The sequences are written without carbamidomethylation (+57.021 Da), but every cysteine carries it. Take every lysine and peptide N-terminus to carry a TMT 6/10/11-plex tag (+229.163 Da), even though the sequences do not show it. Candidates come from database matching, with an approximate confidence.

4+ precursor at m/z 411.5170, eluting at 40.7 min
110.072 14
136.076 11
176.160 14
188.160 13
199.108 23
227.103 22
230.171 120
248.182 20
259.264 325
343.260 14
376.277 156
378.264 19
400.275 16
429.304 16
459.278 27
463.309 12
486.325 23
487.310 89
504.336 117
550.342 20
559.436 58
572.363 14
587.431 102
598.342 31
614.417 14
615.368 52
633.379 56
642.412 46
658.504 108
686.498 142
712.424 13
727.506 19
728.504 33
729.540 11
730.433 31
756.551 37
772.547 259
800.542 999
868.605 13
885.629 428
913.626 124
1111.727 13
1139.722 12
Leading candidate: KVNIPEQK [high, 99%]
Modified residues: only the fixed ones
Mass error: +0.2 ppm
Matched intensity: 80%
Source protein: Pyruvate carboxylase (pyc, Q9KWU4)
Protein positions: 329-336
Protein's organism: Bacillus subtilis
Order not fixed by the main ion series: none
What each peak is:
376.277	y1
504.336	y2
633.379	y3
730.433	y4
587.431	b1
686.498	b2
800.542	b3
913.626	b4
1139.722	b6
486.325	y2-H2O
487.310	y2-NH3
615.368	y3-H2O
712.424	y4-H2O
559.436	a1
658.504	a2
772.547	a3
885.629	a4
1111.727	a6
199.108	internal PE-CO
227.103	internal PE
230.171	tag ion

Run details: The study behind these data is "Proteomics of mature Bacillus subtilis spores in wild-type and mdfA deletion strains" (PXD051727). The sample comes from Bacillus subtilis PY79. Sample details: strain: PY79; material: mature spores; extract: high pH reversed-phase peptide fraction; fraction: 6. The protein sample was treated with trypsin for digestion. Instrument | Orbitrap Fusion.